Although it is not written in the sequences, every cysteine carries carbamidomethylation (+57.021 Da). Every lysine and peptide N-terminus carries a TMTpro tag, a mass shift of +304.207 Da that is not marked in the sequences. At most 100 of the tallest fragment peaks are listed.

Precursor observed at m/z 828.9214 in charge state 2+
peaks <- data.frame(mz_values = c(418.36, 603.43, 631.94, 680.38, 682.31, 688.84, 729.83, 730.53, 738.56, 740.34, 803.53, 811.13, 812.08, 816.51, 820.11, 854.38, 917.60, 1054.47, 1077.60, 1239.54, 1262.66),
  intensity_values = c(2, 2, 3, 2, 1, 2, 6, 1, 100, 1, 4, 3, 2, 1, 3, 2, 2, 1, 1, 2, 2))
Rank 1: LGQSLNCNANVY, good, 90%
Elemental formula: C64[13C]7H114N18[15N]2O23S; Calculated mass: 1655.8262 Da; Matched intensity: 12%; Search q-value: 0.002; Neutral mass: 1655.828 Da; Residues the ladder does not order: G2-Q3, S4-L5, N8-A9, N10-Y12
Peak labels: {"b1": 418.36, "b3": 603.43, "b5": 803.53, "prec-18^2": 820.11, "b6": 917.60, "b7": 1077.60, "b9": 1262.66}

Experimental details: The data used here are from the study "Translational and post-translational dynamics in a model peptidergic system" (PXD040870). Organism: Rattus norvegicus. The sample: strain: Sprague Dawley; material: supraoptic nucleus (neuronal cell bodies); group: treatments mixed within TMT plex: control and 48 h water deprivation; fraction: 12. Proteins were cut into peptides with trypsin. The mass spectrometer used was Orbitrap Fusion Lumos, with CID as the fragmentation method. MS2 resolution: low (0.5 m/z tolerance).